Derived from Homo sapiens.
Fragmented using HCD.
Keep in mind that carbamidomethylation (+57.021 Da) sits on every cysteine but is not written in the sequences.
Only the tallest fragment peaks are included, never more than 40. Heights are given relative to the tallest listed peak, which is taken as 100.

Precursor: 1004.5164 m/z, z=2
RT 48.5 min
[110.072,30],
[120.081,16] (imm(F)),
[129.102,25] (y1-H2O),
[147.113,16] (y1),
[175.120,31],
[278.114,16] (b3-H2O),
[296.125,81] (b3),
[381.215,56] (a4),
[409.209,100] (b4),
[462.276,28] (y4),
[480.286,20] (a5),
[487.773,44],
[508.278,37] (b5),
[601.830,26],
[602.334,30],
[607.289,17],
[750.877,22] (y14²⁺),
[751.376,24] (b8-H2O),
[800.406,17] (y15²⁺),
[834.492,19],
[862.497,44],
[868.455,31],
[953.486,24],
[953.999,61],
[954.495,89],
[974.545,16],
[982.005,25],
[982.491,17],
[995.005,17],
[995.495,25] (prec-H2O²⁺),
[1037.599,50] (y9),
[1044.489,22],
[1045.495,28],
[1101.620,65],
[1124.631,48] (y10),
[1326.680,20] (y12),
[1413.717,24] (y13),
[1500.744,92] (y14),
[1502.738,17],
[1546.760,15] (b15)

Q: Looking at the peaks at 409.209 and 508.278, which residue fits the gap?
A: The step is 99.069; valine (V) has residue mass 99.068 and matches it.

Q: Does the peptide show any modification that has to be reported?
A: The answer is yes: cyclisation to pyroglutamate on the N-terminus.

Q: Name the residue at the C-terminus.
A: Lysine [K].

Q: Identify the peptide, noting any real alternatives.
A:
1. (-17.03)-QSPLVSSSDSPPRPQPAFK (fairly confident, 90%)

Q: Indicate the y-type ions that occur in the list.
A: y1, y4, y9, y10, y12, y13, y14 and y15.

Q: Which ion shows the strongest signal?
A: Ion b4 is the peak at m/z 409.209: the first 4 residues (QSPL), charge 1+.

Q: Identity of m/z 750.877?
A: m/z 750.877 represents y14²⁺, namely the last 14 residues (SSSDSPPRPQPAFK), charge 2+.

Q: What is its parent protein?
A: Reticulon-4 (RTN4, Q9NQC3), residues 6 to 24.